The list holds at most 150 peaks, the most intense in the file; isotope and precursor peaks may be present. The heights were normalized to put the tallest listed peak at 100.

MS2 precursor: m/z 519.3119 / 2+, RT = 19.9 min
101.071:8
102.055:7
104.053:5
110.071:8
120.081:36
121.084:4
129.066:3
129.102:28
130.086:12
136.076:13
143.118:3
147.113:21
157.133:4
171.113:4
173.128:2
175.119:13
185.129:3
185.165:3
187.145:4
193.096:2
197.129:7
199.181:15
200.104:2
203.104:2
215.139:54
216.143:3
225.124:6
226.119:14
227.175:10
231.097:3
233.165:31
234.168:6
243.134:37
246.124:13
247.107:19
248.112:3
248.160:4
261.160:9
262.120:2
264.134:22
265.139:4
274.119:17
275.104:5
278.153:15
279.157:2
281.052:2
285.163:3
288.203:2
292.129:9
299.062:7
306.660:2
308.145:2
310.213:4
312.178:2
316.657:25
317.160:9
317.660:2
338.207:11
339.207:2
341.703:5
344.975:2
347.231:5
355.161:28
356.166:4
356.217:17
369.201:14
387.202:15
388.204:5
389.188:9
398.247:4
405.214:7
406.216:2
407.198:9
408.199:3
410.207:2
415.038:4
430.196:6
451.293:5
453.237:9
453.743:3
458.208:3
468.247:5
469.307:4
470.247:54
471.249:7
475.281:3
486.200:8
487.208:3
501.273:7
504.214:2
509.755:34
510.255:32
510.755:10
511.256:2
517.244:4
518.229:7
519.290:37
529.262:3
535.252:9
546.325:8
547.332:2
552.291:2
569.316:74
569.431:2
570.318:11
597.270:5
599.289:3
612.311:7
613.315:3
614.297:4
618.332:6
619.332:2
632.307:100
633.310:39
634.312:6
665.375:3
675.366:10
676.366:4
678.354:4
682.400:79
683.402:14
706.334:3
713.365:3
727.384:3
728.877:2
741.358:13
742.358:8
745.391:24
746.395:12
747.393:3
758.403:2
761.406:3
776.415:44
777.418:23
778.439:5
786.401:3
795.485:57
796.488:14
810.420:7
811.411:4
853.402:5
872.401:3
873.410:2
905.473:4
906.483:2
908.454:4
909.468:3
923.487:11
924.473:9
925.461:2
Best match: EIILVTGHR [very strong]
PTMs: none
Chemical formula: C46H80N14O13
Intensity explained: 31%
Bond coverage: 7 of 8
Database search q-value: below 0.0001
Protein match: UDP-N-acetylglucosamine 2-epimerase (non-hydrolyzing) (Celly_2629, F0R9V1)
Observed mass: 1036.609 Da
Stretches of unproven order: E1-I2
Explained peaks: a1 (102.06), H immonium (110.07), y1 (175.12), a2 (215.14), a2+i (216.14), b2-H2O (225.12), b2 (243.13), y5^2 (285.16), y2 (312.18), b3-H2O (338.21), y6^2 (341.70), b3 (356.22), y3 (369.20), y7^2 (398.25), b4-H2O (451.29), b4 (469.31), y4 (470.25), y4+i (471.25), y5-NH3 (552.29), y5 (569.32), y5+i (570.32), y6-NH3 (665.38), y6 (682.40), y6+i (683.40), y7 (795.49), y7+i (796.49)
Likely co-fragmented peptide: QYLPQEMK/2 at m/z 518.76, with y1 (147.11), y2 (278.15), b2 (292.13), b3 (405.21), y3 (407.20), y4 (535.25), y5 (632.31), y6 (745.39), y7 (908.45)

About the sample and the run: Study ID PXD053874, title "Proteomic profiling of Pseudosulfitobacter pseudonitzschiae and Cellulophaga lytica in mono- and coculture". Organisms in this study: Cellulophaga lytica and Pseudosulfitobacter pseudonitzschiae. Experimental condition: material: cells from agar colonies; medium: RMAR agar (1.2% agar). The protease used was trypsin. MS instrument: Orbitrap Exploris 480 | fragmentation: HCD.